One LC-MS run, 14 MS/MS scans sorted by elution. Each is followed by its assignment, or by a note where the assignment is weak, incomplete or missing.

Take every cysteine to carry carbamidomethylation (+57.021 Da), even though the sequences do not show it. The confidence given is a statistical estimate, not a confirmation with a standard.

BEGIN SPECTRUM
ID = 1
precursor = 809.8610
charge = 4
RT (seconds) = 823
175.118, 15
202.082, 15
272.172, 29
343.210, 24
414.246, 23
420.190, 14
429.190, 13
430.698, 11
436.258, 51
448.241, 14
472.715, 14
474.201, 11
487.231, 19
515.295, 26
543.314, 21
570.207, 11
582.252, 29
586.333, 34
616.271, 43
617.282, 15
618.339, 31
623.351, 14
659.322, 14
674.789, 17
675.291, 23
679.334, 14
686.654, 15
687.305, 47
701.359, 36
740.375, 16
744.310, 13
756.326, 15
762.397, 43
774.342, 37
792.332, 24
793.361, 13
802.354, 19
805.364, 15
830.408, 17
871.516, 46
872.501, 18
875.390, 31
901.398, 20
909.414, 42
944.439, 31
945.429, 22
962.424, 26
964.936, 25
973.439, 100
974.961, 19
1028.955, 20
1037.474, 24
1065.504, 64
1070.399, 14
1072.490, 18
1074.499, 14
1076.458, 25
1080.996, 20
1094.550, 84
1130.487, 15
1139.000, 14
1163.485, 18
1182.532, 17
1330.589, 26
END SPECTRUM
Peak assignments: no assignments
Best candidate: not identified

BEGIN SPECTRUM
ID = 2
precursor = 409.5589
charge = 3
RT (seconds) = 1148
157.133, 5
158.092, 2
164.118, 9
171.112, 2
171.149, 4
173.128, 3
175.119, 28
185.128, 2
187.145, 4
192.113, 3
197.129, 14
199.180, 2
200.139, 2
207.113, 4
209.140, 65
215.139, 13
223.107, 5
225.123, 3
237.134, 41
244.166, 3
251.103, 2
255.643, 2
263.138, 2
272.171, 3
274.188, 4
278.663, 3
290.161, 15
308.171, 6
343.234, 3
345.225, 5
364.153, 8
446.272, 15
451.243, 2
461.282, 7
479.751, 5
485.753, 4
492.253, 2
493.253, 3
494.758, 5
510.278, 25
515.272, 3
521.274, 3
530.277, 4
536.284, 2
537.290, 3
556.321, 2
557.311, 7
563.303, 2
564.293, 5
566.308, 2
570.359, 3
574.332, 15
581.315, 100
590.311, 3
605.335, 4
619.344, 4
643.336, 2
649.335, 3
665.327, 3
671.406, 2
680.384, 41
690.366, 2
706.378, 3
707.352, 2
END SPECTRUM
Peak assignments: no assignments
Best candidate: not identified

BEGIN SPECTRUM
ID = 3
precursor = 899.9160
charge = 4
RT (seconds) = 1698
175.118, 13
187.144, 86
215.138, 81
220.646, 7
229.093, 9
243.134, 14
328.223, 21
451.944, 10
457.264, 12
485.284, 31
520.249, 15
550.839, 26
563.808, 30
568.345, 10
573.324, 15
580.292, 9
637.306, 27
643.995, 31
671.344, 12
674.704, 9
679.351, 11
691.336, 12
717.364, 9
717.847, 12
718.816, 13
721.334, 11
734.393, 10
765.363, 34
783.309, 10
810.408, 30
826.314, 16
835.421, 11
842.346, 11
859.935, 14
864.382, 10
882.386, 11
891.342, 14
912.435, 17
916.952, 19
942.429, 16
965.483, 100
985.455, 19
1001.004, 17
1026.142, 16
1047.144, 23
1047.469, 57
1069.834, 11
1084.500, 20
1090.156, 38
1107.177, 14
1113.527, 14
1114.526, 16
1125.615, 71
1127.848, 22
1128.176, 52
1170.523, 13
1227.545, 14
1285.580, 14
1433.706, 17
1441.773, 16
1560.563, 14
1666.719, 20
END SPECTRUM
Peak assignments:
y_1+	175.118
a_2+	187.144
b_2+	215.138
int. LE	243.134
b_3+	328.223
b_4+	457.264
y_6+	520.249
y_20+++	643.995
y_15++	717.364
b_13++	718.816
y_8+	734.393
y_17++	810.408
y_9+	835.421
y_18++	859.935
y_19++	916.952
y_28+++	942.429
y_20++	965.483
y_29+++	985.455
y_21++	1001.004
y_31+++	1047.469
y_33+++	1128.176
y_15+	1433.706
Best candidate: TLLEGEESR[+0.9840]M[+15.9949]SGECAPNVSVSVSTSHTTISGGGSR
Match confidence: 25%
Lower-ranked matches: TLLEGEESRM[+15.9949]SGECAPNVSVSVSTSHTTISGGGSR at M+1 (confidence 10%); none of these (confidence 65%)

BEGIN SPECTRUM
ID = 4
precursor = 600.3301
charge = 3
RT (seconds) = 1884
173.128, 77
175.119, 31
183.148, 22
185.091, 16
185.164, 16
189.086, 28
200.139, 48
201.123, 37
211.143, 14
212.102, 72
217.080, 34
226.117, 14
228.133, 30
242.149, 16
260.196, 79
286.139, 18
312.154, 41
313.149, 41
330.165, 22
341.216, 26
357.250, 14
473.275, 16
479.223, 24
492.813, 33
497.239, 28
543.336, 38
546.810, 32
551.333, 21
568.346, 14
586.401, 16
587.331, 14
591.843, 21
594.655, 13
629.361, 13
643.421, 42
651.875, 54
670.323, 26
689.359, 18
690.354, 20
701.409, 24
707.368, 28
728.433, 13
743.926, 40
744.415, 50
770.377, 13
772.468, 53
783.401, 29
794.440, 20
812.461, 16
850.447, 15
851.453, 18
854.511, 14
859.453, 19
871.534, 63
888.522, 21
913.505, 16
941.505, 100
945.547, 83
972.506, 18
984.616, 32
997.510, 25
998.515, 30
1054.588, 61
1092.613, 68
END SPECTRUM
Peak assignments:
y_3-NH3++	200.139
b_2+	212.102
int. GGL	228.133
int. TPS	286.139
b_3+	313.149
int. GGLL	341.216
y_10++	473.275
b_5-H2O+	479.223
b_5+	497.239
y_11++	546.810
y_5+	586.401
prec-NH3+++	594.655
y_6+	643.421
y_13++	651.875
b_7-H2O+	689.359
b_7+	707.368
y_15++	743.926
y_16++	794.440
y_17++	851.453
y_9+	888.522
y_10+	945.547
y_11+	1092.613
Best candidate: PNTPSPIFGGSTGGLLRK
Match confidence: 99%
Share of listed intensity explained: 38%; Cleavages seen: 9 of 17; Peptide ends: one end was not made by the enzyme

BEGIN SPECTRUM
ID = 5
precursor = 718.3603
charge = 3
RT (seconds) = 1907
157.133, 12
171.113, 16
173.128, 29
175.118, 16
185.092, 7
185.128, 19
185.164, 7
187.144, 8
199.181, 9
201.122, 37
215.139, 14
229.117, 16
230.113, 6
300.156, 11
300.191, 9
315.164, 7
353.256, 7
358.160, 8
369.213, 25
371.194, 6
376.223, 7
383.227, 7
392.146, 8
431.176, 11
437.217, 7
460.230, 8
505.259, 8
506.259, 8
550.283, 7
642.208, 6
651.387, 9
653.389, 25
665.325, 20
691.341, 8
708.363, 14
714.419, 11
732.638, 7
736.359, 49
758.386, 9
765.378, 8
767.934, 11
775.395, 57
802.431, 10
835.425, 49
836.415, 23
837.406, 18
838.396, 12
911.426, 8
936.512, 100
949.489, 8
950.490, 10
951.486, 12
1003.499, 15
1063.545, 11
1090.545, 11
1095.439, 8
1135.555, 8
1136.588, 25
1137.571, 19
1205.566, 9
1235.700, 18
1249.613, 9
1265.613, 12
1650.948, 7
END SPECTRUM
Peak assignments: no assignments
Best candidate: not identified

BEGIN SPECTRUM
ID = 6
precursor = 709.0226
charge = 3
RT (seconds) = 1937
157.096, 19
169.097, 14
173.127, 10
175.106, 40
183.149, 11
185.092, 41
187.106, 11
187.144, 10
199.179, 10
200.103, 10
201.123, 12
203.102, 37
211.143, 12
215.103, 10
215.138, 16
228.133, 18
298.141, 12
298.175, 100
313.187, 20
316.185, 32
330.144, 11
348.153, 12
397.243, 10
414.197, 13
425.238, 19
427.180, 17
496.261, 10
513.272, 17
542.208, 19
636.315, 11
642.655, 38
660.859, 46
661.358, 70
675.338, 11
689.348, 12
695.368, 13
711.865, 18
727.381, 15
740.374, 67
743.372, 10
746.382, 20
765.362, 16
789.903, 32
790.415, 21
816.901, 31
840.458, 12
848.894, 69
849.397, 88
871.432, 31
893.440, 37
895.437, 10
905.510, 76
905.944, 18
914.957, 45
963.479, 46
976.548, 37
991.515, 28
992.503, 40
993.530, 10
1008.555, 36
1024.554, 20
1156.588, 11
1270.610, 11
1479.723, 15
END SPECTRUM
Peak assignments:
a_2+	175.106
b_2-H2O+	185.092
b_2+	203.102
int. PAE	298.141
b_3-H2O+	298.175
b_3+	316.185
int. PAEE	427.180
y_9-NH3++	496.261
int. PAEED	542.208
y_18+++	675.338
y_6+	727.381
y_15-CH4SO++	816.901
y_7+	840.458
y_15++	848.894
y_15++ iso1	849.397
y_9-NH3+	991.515
y_9+	1008.555
y_11+	1270.610
Best candidate: TTILPAEEDM[+15.9949]PAIMSSFKK
Match confidence: 35%
Lower-ranked matches: none of these (confidence 65%)

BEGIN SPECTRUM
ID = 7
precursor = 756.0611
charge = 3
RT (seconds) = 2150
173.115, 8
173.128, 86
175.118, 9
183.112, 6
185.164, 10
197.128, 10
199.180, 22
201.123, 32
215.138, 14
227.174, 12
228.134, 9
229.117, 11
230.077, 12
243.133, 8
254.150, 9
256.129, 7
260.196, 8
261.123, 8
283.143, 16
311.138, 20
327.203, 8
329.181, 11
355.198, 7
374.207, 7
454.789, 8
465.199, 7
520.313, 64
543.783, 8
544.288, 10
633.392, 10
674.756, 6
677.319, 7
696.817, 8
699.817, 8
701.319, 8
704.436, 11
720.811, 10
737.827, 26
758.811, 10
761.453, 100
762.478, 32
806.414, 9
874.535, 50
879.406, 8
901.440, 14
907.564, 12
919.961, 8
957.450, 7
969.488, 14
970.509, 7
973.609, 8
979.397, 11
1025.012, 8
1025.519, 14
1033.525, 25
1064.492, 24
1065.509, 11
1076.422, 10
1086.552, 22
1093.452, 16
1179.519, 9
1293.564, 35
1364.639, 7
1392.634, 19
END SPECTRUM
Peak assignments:
a_2+	173.128
b_2-H2O+	183.112
b_2+	201.123
int. VQ	228.134
int. N[+0.9840]N	230.077
y_2+	260.196
int. PY	261.123
int. VQV	327.203
b_3+	329.181
int. LPY	374.207
y_4+	520.313
y_5+	633.392
b_12++	696.817
y_6+	704.436
y_7+	761.453
y_8+	874.535
b_8+	901.440
y_16++	919.961
y_17++	969.488
y_9+	973.609
y_18-NH3++	1025.012
y_18-NH3++ iso1	1025.519
y_18++	1033.525
b_9+	1064.492
b_10+	1179.519
b_11+	1293.564
a_12+	1364.639
b_12+	1392.634
Best candidate: TVQVDRSDYN[+0.9840]NVIGALPYLK
Match confidence: 90%
Lower-ranked matches: TVQVDRSDYNN[+0.9840]VIGALPYLK (confidence 5%)
Share of listed intensity explained: 60%; Cleavages seen: 13 of 19

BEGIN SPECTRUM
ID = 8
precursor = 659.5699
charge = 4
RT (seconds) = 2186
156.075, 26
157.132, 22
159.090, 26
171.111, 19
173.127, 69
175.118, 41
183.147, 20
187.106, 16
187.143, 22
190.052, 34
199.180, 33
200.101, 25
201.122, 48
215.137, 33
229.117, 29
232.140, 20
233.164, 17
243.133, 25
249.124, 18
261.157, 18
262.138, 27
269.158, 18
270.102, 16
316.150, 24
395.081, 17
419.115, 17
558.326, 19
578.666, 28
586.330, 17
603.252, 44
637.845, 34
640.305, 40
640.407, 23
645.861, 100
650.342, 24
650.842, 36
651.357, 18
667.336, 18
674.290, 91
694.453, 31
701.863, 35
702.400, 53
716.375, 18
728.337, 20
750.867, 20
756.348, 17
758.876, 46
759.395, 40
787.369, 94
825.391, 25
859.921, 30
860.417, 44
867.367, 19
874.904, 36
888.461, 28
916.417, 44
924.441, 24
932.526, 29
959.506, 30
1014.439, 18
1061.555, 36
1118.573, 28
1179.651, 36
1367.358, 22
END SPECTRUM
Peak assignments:
y_2+	262.138
int. TVD	316.150
b_5+	603.252
b_6+	674.290
y_13++	701.863
y_14++	758.876
b_7+	787.369
y_16++	859.921
y_16++ iso1	860.417
b_8+	916.417
y_17++	924.441
Best candidate: RAMEDAIEAMNGVDLDGRDITVDK at M+1
Match confidence: 90%
Share of listed intensity explained: 25%; Cleavages seen: 7 of 23

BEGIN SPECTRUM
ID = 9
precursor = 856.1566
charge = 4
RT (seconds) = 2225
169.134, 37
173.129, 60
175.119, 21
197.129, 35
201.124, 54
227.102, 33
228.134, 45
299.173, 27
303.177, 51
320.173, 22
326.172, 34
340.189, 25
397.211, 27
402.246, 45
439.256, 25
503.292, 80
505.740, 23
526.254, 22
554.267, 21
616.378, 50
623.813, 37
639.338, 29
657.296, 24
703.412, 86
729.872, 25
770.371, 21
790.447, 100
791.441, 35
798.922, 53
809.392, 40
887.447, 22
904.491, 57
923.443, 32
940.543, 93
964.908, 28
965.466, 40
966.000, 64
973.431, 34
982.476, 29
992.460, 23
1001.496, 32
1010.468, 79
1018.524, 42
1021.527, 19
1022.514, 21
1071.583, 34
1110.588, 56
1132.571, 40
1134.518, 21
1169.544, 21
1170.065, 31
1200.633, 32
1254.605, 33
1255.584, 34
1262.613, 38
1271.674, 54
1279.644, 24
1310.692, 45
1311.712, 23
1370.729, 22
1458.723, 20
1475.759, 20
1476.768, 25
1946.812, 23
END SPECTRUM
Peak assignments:
int. PV-CO	169.134
int. SL-CO	173.129
y_1+	175.119
int. PV	197.129
int. SL	201.124
int. VGA	228.134
y_3+	303.177
b_2+	320.173
y_4+	402.246
y_5+	503.292
b_9++	505.740
b_10++	554.267
y_6+	616.378
y_7+	703.412
y_14-NH3++	729.872
y_8+	790.447
b_7+	809.392
y_9-NH3+	887.447
y_9+	904.491
b_8+	923.443
b_18-NH3++	964.908
b_18++	973.431
a_9+	982.476
b_9-H2O+	992.460
y_10-NH3+	1001.496
b_9+	1010.468
y_10+	1018.524
y_11+	1132.571
b_11+	1254.605
y_12-NH3+	1262.613
y_12+	1279.644
y_14-NH3+	1458.723
y_14+	1475.759
y_14+ iso1	1476.768
Best candidate: YRPSSAFNSPFCTTNSGAPVFNNNSSLTVGAR at M+1
Match confidence: 98%
Share of listed intensity explained: 57%; Cleavages seen: 18 of 31

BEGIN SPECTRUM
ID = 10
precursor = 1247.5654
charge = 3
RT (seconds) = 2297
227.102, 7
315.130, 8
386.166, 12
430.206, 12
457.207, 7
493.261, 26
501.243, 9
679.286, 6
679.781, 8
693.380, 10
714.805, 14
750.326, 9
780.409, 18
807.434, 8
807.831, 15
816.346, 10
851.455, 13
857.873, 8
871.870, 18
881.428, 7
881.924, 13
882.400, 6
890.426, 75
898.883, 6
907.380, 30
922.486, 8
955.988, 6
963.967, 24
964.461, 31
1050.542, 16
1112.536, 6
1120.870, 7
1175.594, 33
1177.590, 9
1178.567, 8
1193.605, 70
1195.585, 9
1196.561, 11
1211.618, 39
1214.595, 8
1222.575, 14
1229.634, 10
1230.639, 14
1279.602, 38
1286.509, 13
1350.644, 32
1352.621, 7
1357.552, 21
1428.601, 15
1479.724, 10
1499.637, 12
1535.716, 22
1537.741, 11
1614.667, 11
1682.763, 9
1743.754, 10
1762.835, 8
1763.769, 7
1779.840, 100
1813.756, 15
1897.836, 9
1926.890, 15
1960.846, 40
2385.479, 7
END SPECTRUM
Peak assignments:
int. PE	227.102
int. ADQ	315.130
int. AADQ	386.166
int. PFGQ	430.206
y_5+	493.261
int. PFGQA	501.243
b_12++	679.286
b_12++ iso1	679.781
y_7+	693.380
b_13++	714.805
b_14++	750.326
y_8+	780.409
b_15++	807.831
y_9+	851.455
b_16++	871.870
y_19-H2O++	881.428
y_19-NH3++	881.924
y_19++	890.426
b_17-NH3++	898.883
b_17++	907.380
y_10+	922.486
y_20++	963.967
y_20++ iso1	964.461
y_11+	1050.542
y_13+	1222.575
y_14+	1279.602
b_11+	1286.509
y_15+	1350.644
b_12+	1357.552
b_13+	1428.601
b_14+	1499.637
y_17+	1535.716
b_15+	1614.667
y_19-NH3+	1762.835
y_19+	1779.840
b_17+	1813.756
y_20+	1926.890
b_18+	1960.846
Best candidate: APEAAWNHDM[+15.9949]FAAADQAFPFGQAGGDQAASSISTGTK at M+1
Match confidence: 80%
Lower-ranked matches: APEAAW[+15.9949]NHDMFAAADQAFPFGQAGGDQAASSISTGTK at M+1 (confidence 15%)

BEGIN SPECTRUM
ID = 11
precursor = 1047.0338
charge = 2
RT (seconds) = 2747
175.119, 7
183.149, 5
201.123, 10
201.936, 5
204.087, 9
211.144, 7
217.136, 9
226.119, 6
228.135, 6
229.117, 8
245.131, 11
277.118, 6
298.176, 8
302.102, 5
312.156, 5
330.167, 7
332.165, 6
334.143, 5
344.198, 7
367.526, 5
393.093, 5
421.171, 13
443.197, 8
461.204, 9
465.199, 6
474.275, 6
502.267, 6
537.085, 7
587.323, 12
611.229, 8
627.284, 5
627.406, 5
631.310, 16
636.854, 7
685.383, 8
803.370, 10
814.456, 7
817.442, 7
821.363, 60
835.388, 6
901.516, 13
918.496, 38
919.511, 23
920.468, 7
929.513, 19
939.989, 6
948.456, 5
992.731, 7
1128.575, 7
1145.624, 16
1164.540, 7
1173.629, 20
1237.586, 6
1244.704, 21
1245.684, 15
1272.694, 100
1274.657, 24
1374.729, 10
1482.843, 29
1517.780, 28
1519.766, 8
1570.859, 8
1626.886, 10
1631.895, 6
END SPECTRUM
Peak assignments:
a_2+	217.136
b_2+	245.131
int. LSE-H2O	312.156
int. LSE	330.167
b_3+	332.165
b_4-H2O+	443.197
b_4+	461.204
b_6+	631.310
y_8+	918.496
y_10+	1145.624
y_11+	1274.657
y_14+	1517.780
Best candidate: MLSEIGSVENIPEFIEGVK at M+2
Match confidence: 90%
Share of listed intensity explained: 23%; Cleavages seen: 8 of 18

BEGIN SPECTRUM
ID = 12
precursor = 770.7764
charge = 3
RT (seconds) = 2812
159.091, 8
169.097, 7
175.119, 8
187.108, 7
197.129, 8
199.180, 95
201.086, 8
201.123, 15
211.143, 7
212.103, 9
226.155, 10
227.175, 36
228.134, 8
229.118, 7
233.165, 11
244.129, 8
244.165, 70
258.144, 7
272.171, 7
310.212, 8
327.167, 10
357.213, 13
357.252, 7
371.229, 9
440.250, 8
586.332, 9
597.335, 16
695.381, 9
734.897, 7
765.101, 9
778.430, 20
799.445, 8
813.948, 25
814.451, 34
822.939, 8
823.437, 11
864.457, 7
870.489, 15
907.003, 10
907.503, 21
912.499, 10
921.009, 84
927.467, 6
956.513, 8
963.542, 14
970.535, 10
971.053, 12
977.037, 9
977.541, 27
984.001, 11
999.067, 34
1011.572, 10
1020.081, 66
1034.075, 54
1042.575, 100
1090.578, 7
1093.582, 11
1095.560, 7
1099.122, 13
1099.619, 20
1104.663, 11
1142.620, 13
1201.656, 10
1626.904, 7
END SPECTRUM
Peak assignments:
y_1+	175.119
int. VP	197.129
a_2+	199.180
int. LS	201.123
int. PI	211.143
b_2+	227.175
int. AGV	228.134
int. ID	229.118
y_2+	272.171
prec-NH3+++	765.101
b_17-NH3++	912.499
b_17++	921.009
b_18++	970.535
y_18++	999.067
b_19-NH3++	1011.572
b_19++	1020.081
y_19-NH3++	1034.075
y_19++	1042.575
y_20++	1099.122
y_20++ iso1	1099.619
Best candidate: LLSIERSPPIDEVIKAGVVPR plus a sodium ion in place of a proton (+21.982 Da), site not determined
Match confidence: 40%
Lower-ranked matches: none of these (confidence 60%)

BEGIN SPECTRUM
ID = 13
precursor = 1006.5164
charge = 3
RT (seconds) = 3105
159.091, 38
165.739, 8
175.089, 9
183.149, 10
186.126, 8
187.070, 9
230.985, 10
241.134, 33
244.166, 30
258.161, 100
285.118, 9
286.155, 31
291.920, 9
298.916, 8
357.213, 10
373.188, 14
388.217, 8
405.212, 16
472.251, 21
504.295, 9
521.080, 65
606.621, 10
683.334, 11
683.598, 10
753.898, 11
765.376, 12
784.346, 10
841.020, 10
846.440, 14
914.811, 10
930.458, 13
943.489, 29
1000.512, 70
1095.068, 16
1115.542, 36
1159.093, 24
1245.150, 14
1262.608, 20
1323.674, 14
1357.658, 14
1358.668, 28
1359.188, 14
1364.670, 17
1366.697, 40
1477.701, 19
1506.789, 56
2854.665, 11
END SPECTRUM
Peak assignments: no assignments
Best candidate: no reliable match

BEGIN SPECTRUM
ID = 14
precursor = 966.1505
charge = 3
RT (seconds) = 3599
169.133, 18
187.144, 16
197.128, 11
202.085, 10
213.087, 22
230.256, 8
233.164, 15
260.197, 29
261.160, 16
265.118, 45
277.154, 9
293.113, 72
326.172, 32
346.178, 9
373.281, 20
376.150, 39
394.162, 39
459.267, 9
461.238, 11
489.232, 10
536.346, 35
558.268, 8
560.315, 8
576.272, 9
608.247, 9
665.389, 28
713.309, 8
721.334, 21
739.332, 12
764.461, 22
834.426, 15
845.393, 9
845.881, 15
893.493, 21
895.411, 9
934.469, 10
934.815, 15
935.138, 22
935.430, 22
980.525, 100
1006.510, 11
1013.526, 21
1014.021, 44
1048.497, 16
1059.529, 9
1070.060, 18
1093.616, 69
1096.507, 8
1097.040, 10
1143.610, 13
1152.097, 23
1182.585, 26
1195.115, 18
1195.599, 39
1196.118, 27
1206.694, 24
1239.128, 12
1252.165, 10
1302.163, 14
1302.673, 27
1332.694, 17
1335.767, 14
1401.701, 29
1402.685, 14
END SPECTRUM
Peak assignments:
y_3++	187.144
y_2+	260.197
a_2+	265.118
b_2+	293.113
int. LPD	326.172
y_3+	373.281
b_3-H2O+	376.150
b_3+	394.162
int. SYLP	461.238
b_4-H2O+	489.232
y_4+	536.346
b_5-H2O+	576.272
y_5+	665.389
b_6-H2O+	739.332
y_17++	1014.021
y_19++	1152.097
b_10+	1195.599
y_21++	1252.165
y_22++	1302.673
Best candidate: YETLSYLPDLSVEQLLSEIEYLLK with a calcium ion in place of two protons (+37.947 Da); the site is not settled
Match confidence: 40%
Lower-ranked matches: none of these (confidence 60%)

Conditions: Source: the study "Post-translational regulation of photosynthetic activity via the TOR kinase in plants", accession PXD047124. Source organism: Nicotiana benthamiana. Sample conditions: material: leaf. Peptides were generated by digestion with trypsin. Instrument = Q Exactive; fragmentation = HCD.